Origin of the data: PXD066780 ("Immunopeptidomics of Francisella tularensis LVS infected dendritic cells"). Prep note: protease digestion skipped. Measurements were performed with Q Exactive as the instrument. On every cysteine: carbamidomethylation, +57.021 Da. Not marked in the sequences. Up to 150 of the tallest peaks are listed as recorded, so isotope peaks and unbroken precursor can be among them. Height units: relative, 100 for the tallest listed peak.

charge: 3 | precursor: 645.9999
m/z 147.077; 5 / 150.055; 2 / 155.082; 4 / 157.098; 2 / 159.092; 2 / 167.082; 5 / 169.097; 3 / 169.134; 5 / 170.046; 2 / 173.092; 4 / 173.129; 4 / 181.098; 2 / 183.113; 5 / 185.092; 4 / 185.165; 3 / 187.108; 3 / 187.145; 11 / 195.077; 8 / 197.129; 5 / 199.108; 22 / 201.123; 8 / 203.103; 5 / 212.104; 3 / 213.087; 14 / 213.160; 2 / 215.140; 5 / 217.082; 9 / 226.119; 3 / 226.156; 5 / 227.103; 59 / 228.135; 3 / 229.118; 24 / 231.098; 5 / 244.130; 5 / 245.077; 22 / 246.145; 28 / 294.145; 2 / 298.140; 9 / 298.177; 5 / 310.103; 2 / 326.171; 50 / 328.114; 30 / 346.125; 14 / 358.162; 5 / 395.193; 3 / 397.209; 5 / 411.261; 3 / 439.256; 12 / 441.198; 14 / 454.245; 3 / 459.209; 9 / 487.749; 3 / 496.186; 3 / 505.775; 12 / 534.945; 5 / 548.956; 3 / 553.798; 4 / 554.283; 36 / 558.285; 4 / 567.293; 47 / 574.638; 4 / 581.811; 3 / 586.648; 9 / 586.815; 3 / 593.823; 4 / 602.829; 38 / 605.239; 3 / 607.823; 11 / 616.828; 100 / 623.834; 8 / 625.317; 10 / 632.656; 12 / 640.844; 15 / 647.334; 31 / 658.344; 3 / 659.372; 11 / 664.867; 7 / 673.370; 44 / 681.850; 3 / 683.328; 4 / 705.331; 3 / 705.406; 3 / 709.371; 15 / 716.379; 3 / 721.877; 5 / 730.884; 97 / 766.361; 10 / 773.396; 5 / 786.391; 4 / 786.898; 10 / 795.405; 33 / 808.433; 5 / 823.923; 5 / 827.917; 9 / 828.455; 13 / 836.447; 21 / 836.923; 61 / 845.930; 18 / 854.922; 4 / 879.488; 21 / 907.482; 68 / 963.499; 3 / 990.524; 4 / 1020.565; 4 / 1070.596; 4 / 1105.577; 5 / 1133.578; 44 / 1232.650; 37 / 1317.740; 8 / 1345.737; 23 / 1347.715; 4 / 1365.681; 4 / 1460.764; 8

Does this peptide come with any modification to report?
Modifications to report: none.

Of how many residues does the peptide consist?
17 residues.

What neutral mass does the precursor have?
Taking the proton mass 1.00728 off the m/z and then multiplying by 3 gives 1934.978 Da.

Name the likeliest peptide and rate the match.
- VGTKRYMAPEVLDETIN (confidence 0.98)

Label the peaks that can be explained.
  157.10 b2
  169.10 AP internal
  185.17 VL-CO internal
  187.15 TI-CO internal
  197.13 TI-H2O internal
  199.11 PE-CO internal
  203.10 ET-CO internal
  213.09 ET-H2O internal
  213.16 VL internal
  215.14 TI internal
  217.08 DE-CO internal
  227.10 PE internal
  228.14 y2-H2O
  229.12 y2-NH3
  231.10 ET internal
  245.08 DE internal
  246.15 y2
  298.14 APE internal
  326.17 PEV internal
  328.11 DET-H2O internal
  346.13 DET internal
  358.16 LDE internal
  397.21 APEV internal
  439.26 PEVL internal
  454.25 b8++
  459.21 y4-NH3
  554.28 PEVLD internal
  558.29 b10-H2O++
  567.29 b10++
  607.82 b11-H2O++
  616.83 b11++
  673.37 b12++
  683.33 PEVLDE internal
  705.41 b6
  721.88 b13-H2O++
  730.88 b13++
  786.39 y7-NH3
  786.90 b14-NH3++
  795.41 b14++
  836.45 b7
  836.92 b15-H2O++
  845.93 b15++
  879.49 a8
  907.48 b8
  1105.58 a10
  1133.58 b10
  1232.65 b11
  1317.74 a12
  1345.74 b12
  1460.76 b13